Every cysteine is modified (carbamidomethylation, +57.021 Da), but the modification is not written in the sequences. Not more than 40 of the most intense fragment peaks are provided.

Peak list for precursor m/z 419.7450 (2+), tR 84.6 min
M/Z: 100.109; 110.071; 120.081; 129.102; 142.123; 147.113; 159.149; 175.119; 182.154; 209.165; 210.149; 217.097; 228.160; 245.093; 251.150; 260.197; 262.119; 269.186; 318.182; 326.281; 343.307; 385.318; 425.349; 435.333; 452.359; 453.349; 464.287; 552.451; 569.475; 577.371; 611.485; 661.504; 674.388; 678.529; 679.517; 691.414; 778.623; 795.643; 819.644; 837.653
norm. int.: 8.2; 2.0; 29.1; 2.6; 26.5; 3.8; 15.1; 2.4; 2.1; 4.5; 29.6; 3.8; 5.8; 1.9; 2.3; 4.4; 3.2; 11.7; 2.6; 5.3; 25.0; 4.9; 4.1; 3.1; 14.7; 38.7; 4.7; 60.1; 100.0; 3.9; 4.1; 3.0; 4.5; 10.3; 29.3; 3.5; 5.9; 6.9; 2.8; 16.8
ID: FNLGFLK
Confidence: 90%
Mods: none | Chemical formula: C42H63N9O9 | Theoretical neutral mass: 837.4749 Da | Precursor error: +0.7 ppm | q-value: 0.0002 | Residues whose order the peaks leave open: G4-F5
Peak identities: Imm-F = 120.081 | y1-H2O = 129.102 | y1 = 147.113 | b2-NH3 = 245.093 | y2 = 260.197 | b2 = 262.119 | y4 = 464.287 | y5 = 577.371 | y6-NH3 = 674.388 | y6 = 691.414

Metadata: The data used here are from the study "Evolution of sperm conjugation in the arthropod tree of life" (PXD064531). Recorded for this sample: organism: Cuerna striata; material: spermatostyles (pooled from several males); extract: SDS-PAGE gel slice, in-gel tryptic digest; fraction: gel slice 2. Cleaved with trypsin. Acquired on Orbitrap Fusion Lumos.